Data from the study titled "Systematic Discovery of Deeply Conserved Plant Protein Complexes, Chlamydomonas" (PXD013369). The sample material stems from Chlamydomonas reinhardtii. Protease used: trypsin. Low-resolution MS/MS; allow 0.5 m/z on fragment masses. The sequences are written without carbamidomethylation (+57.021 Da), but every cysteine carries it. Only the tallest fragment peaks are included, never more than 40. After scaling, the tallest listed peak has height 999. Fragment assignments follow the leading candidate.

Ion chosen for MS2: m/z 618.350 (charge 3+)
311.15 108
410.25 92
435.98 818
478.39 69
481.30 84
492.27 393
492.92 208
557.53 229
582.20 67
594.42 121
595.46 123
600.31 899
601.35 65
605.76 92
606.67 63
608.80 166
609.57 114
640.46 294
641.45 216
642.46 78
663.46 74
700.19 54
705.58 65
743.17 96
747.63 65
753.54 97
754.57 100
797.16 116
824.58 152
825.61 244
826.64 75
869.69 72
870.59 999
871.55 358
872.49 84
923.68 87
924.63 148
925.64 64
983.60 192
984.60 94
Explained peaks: 700.19: b6+, 797.16: b15++, 825.61: b16++, 435.98: y9++ or b8++, 492.27: y10++ or b9++, 870.59: y9+ or b8+, 983.60: y10+ or b9+
Assignment: RVSDIELGIPSQVVVGGK
How sure: fairly confident
Elemental formula: C81H141N23O26
Intensity explained: 37%
Bond coverage: 3 of 17
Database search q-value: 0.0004
From protein: Argonaute-like protein (CHLRE_04g214250v5, A0A2K3DTU5)
Protein positions: 748-765
Order not shown by the fragments: R1-E6, L7-V15, G17-K18